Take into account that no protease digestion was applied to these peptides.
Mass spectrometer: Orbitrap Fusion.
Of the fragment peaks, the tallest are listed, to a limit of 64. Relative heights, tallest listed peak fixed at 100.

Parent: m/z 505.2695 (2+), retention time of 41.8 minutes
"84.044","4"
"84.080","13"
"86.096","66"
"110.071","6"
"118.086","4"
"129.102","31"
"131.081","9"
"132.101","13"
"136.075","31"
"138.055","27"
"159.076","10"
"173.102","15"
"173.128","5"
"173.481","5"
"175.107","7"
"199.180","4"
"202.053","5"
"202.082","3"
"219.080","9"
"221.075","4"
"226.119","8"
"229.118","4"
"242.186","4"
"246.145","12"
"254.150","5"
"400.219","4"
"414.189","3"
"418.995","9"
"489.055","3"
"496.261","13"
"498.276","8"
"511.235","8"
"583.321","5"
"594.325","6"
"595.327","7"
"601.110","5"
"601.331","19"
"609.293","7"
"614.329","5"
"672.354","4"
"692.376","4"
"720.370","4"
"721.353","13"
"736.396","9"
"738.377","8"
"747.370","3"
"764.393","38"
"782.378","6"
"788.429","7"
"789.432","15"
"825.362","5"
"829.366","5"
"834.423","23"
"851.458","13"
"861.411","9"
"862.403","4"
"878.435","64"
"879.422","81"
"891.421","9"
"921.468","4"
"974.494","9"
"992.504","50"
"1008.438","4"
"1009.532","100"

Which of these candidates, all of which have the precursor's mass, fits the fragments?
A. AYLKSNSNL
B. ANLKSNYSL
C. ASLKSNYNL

C, peptide ASLKSNYNL. b and y ions that find a matching peak: 4 for A, 2 for B and 8 for C.

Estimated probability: 0.99
Fragment assignments: y1 = 132.10; y2 = 246.15; y6 = 738.38; y7 = 851.46; b2 = 159.08; b6 = 601.33; b7 = 764.39; b8 = 878.44; y2-NH3 = 229.12; y6-H2O = 720.37; y6-NH3 = 721.35; y8-NH3 = 921.47; b3-H2O = 254.15; b6-H2O = 583.32; b7-NH3 = 747.37; b8-NH3 = 861.41; a2 = 131.08; a7 = 736.40; precursor-H2O++ = 496.26; precursor = 1009.53; int(SN) = 202.08; int(LK) = 242.19; immonium K-NH3 = 84.08; immonium L/I = 86.10; immonium Y = 136.08